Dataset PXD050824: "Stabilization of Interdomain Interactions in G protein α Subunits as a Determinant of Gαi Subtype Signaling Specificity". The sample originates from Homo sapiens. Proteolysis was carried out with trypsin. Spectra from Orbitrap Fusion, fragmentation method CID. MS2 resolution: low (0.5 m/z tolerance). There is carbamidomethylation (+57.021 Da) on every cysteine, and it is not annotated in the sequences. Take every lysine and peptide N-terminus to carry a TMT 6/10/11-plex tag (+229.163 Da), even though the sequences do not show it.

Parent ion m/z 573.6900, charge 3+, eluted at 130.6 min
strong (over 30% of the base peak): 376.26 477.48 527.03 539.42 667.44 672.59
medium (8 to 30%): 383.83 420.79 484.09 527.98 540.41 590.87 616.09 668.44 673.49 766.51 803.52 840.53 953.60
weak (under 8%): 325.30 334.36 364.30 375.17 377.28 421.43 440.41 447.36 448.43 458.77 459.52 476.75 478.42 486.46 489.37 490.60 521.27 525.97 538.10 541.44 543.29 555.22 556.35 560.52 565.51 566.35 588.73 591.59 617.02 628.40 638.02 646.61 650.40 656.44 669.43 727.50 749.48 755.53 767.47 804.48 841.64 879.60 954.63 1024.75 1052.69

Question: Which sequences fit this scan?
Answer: GNINVILVQYK (99%)

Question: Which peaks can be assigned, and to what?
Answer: 527.03 (b(8)^2) | 672.59 (b(10)^2) | 477.48 (b(7)^2) | 539.42 (y(2)) | 376.26 (y(1)) | 667.44 (y(3)) | 953.60 (b(7)) | 420.79 (b(6)^2) | 840.53 (b(6)) | 766.51 (y(4)) | 540.41 (y(2) isotope) | 668.44 (y(3) isotope) | 383.83 (y(4)^2) | 590.87 (b(9)^2) | 377.28 (y(1) isotope) | 1052.69 (b(8)) | 954.63 (b(7) isotope) | 440.41 (y(5)^2) | 727.50 (b(5)) | 767.47 (y(4) isotope) | 841.64 (b(6) isotope) | 879.60 (y(5)) | 364.30 (b(5)^2) | 650.40 (y(3)-NH3) | 749.48 (y(4)-NH3) | 628.40 (b(4))

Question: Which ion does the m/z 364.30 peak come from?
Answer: m/z 364.30: b(5)^2, the first 5 residues (GNINV), charge 2+.

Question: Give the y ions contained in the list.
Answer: y1, y2, y3, y4 and y5.

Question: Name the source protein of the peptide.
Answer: Interleukin-1 receptor accessory protein (IL1RAP, Q9NPH3), residues 494 to 504.